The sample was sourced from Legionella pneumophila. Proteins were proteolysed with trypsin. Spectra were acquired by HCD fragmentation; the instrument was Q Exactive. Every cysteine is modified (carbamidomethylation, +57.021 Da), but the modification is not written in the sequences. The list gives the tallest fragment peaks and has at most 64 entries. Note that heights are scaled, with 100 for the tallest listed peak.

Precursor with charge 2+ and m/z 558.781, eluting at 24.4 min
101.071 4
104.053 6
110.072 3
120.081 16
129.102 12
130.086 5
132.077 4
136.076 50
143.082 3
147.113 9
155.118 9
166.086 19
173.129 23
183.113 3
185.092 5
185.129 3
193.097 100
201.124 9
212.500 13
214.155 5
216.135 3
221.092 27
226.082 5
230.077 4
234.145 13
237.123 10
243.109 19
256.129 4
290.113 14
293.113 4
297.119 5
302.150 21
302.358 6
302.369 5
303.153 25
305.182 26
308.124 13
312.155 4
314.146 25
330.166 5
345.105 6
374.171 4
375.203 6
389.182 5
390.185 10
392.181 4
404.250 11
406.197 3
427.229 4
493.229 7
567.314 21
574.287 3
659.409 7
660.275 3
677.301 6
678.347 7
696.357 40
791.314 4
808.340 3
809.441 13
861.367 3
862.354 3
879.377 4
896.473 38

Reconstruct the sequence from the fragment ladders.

In neutral form, the 2+ precursor at m/z 558.781 has a mass of 1115.547 Da.

y series from the C-terminal end, starting value H2O + H+ (19.018):
y1 147.113: +128.095 = K
y2 234.145: +87.032 = S
y3 305.182: +71.037 = A
y4 404.250: +99.068 = V
y5 567.314: +163.064 = Y
y6 696.357: +129.043 = E
y7 809.441: +113.084 = L/I
y8 896.473: +87.032 = S
Taking the last y ion from MH+ leaves 220.08 = possibly G + Y

The b-ion series, read from the N-terminus, with a start of 1.007 (one proton):
b2 221.092: +220.085 = possibly G + Y
b3 308.124: +87.032 = S

Partial sequence: <220.085>SLEYVASK. Any L could be I.

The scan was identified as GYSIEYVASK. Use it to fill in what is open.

GY weighs 220.085, for the gap of 220.085.
Total: 1115.550 Da calculated, 1115.547 Da from the precursor.

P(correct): 0.99
Marked peaks: a2 at 193.097, imm Y at 136.076, y6 at 696.357, y8 at 896.473, b2 at 221.092, y3 at 305.182, SI-CO internal at 173.129, y5 at 567.314, b3-H2O at 290.113, b3 at 308.124, y2 at 234.145, y7 at 809.441, y1-H2O at 129.102, y4 at 404.250, SI internal at 201.124, y1 at 147.113, YSIE internal at 493.229, y6-H2O at 678.347, SIE internal at 330.166, y1-NH3 at 130.086, EY internal at 293.113, EYV-H2O internal at 374.171, EYV internal at 392.181, SIE-H2O internal at 312.155, IEY internal at 406.197, y2-H2O at 216.135, SI-H2O internal at 183.113